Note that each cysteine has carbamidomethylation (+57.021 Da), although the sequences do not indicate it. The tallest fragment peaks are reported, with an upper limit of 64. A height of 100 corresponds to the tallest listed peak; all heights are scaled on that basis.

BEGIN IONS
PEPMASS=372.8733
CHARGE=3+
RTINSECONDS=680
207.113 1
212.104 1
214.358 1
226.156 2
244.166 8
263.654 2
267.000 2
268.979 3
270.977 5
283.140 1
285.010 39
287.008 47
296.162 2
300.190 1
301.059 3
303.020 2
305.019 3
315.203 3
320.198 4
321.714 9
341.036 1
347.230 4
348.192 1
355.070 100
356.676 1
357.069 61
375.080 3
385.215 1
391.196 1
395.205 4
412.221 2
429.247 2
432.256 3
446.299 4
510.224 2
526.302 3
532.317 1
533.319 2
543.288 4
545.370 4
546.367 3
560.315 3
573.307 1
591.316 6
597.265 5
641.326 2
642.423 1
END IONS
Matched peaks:
- 244.166: y2
- 315.203: y3
- 429.247: y4
- 526.302: y5
- 263.654: y5²⁺
- 641.326: y6
- 385.215: y7²⁺
- 348.192: b2
- 591.316: b4
- 296.162: b4²⁺
- 226.156: y2-H2O
- 412.221: y4-NH3
- 573.307: b4-H2O
- 320.198: a2
Rank 1: K[+72.0211]FKDPNAPK (prob. 40%)
Precursor neutral mass: 1115.598 Da

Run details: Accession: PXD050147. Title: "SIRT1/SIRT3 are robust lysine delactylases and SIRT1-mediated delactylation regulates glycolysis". Source species: Homo sapiens. Experimental condition: strain: HepG2; material: cells; health: hepatoblastoma; genotype: SIRT1 knockout; extract: lysine lactylation peptide enrichment (pan anti-Kla). Digestion protease: trypsin. Spectra from Q Exactive HF, fragmentation method HCD.